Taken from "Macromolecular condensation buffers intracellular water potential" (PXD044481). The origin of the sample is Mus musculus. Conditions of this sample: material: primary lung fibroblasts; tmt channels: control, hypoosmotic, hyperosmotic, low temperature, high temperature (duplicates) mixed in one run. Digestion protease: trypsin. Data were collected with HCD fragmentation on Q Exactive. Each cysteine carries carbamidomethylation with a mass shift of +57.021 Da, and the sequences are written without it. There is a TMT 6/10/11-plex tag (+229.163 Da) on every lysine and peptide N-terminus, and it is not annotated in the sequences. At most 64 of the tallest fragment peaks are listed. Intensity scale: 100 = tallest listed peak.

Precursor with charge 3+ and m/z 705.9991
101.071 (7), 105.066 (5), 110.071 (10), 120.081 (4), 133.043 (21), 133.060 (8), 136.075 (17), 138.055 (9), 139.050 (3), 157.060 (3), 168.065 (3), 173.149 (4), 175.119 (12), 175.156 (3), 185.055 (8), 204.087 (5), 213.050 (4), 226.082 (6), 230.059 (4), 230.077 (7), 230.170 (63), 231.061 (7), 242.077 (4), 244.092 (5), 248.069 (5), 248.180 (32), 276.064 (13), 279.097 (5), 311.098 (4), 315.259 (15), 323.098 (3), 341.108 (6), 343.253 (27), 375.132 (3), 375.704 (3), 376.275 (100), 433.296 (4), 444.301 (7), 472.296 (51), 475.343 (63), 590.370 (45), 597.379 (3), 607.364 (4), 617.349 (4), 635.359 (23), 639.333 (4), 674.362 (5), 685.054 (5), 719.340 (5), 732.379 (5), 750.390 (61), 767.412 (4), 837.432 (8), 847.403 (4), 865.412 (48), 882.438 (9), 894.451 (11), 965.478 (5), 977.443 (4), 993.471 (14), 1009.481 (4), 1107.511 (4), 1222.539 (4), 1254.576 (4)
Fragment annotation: 376.28 -> y1, 230.17 -> intact tag, 475.34 -> y2, 750.39 -> b4, 472.30 -> b2, 865.41 -> b5, 590.37 -> y3, 343.25 -> b1, 635.36 -> b3, 133.04 -> immonium C(cam), 136.08 -> immonium Y, 315.26 -> a1, 993.47 -> b6, 276.06 -> CD internal, 894.45 -> y6, 837.43 -> y5, 230.08 -> ND internal, 444.30 -> a2, 231.06 -> DD internal, 101.07 -> immonium Q, 244.09 -> DQ internal, 248.07 -> SC internal, 965.48 -> a6, 279.10 -> YD internal, 732.38 -> b4-H2O, 617.35 -> b3-H2O, 1222.54 -> b8, 847.40 -> b5-H2O, 230.06 -> SC-H2O internal, 1107.51 -> b7, 607.36 -> a3, 1009.48 -> y7, 375.70 -> y4 2+, 375.13 -> CDV internal
What it could be:
1) IEYDDQNDGSCDVK	0.99
Theoretical neutral mass: 2114.9832 Da
Error: -3.7 ppm
Explained intensity: 79%
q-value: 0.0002
Neutral mass: 2114.975 Da
Order not shown by the fragments: none